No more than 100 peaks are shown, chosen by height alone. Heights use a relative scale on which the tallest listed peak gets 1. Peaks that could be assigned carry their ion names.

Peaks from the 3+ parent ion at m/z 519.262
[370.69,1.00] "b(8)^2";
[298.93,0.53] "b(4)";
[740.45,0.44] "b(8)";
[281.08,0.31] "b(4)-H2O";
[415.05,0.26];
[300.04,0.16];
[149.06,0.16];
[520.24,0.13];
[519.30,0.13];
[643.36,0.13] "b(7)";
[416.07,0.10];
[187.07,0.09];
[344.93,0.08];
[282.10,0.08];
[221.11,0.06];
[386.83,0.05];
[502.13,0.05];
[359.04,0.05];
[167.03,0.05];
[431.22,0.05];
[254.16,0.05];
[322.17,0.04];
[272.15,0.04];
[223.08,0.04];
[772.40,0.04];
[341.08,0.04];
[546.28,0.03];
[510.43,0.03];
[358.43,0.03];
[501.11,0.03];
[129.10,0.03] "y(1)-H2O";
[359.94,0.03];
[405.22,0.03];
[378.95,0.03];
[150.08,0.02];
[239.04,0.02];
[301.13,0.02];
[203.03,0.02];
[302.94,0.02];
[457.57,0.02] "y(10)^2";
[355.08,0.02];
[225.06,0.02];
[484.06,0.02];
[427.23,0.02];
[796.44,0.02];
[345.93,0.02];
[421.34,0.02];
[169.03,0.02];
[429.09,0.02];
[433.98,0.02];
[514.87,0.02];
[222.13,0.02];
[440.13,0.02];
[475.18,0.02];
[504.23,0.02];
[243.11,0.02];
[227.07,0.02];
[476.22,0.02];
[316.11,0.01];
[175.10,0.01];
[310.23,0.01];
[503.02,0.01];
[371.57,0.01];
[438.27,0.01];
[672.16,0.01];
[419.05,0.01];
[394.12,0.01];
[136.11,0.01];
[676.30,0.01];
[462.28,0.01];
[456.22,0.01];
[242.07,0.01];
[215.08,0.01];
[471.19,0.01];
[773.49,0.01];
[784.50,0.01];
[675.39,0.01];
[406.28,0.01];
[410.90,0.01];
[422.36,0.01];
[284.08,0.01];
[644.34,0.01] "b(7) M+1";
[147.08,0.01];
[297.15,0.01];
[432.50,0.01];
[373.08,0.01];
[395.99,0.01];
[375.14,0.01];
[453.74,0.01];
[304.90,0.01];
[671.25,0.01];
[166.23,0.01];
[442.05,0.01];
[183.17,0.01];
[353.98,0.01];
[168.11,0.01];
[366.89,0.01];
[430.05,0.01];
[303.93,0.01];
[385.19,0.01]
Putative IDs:
#1 AAVGQESPGGLEAGNAK | more likely than not, 80%
Precursor neutral mass: 1554.764 Da

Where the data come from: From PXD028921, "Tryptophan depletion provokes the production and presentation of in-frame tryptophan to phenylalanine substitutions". The sample material stems from Homo sapiens. Conditions of this sample: material: cells; treatment: interferon-gamma; extract: anti-V5 immunoprecipitation, in-gel tryptic digest; method: nanoLC-MS/MS, Orbitrap Fusion. Protein cleavage by trypsin. How were the ions fragmented? By HCD. Low-resolution MS/MS; allow 0.5 m/z on fragment masses.